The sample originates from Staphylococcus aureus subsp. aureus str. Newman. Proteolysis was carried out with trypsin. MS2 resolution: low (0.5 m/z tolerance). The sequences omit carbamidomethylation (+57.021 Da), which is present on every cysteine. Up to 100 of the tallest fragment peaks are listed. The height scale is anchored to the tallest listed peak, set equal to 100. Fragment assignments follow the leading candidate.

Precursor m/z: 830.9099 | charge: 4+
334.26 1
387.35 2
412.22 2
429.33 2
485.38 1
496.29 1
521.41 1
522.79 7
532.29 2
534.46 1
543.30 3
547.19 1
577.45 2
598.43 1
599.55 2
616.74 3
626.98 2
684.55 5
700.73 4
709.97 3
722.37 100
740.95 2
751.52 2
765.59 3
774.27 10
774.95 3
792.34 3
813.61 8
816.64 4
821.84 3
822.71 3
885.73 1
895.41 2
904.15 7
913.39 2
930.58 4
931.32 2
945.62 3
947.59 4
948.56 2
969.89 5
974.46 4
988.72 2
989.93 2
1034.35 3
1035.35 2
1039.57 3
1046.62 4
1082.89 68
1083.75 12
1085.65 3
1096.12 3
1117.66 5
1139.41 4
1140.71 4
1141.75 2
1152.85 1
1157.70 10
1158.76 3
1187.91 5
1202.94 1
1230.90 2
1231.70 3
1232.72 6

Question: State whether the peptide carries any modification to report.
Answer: None.

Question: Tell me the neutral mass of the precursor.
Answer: 3319.610 Da, which is the difference m/z − 1.00728 multiplied by 4.

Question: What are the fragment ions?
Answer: 904.15 = y16^2+, 969.89 = y17^2+ +M, 1034.35 = y18^2+ +E, 722.37 = y19^3+ +P, 1139.41 = y20^2+ +I, 1187.91 = y21^2+ +P, 947.59 = b9, 1157.70 = b11 +PI, 813.61 = y15-H2O^2+, 1140.71 = b11-NH3, 1082.89 = y10 or y19^2+, 948.56 = b9 isotope, 1141.75 = b11-NH3 isotope, 1158.76 = b11 isotope

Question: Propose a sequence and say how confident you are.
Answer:
* ISEAMDANDPIPEMYYLDVASPGAERPIKK	0.99

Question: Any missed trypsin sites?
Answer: It contains 1, located after K29.

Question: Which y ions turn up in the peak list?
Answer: y16, y17, y18, y19, y20 and y21.